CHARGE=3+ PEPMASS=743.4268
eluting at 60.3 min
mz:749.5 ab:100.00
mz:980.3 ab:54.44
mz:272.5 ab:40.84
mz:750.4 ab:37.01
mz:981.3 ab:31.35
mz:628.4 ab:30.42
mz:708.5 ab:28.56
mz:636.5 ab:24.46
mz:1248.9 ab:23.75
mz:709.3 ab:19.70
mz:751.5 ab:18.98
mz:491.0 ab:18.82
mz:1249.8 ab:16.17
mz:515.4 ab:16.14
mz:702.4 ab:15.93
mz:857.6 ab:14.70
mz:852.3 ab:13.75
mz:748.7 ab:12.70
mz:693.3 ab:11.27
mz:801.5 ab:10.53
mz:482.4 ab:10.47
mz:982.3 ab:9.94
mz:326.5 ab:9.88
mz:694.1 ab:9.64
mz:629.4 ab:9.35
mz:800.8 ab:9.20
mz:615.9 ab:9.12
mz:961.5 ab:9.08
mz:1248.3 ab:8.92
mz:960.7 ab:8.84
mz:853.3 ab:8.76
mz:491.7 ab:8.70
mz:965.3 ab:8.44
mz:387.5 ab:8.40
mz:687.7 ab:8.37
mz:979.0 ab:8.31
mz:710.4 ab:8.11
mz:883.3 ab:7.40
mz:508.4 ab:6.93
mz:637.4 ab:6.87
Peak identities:
ion	m/z
y2	272.5
y3	387.5
y4	515.4
y5	628.4
y8	883.3
y9	980.3
y9++	491.0
b3	636.5
b4	749.5
b9	1248.9
b11++	702.4
b13++	800.8
b14++	857.6
b16++	979.0
b9-H2O++	615.9
y5 isotope	629.4
b3 isotope	637.4
b4 isotope	750.4
y9 isotope	981.3
b9 isotope	1249.8
Assignment: [+304.2054]-AFLIPLDSSPGVVLQDPR (prob. 0.99)
PTMs: an iTRAQ 8-plex tag on the N-terminus; Calculated mass: 2227.2519 Da; Precursor error: +3.0 ppm; Intensity explained: 68%; Cleavages seen: 9 of 17; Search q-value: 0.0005; Neutral mass: 2227.259 Da; Order not fixed by the main ion series: A1-L3, P5-S9, P17-R18

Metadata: The analysed material came from Rattus rattus. Proteins were cut into peptides with trypsin. The instrument was LTQ Orbitrap Velos, and the fragmentation method was CID. Fragment tolerance: 0.5 m/z.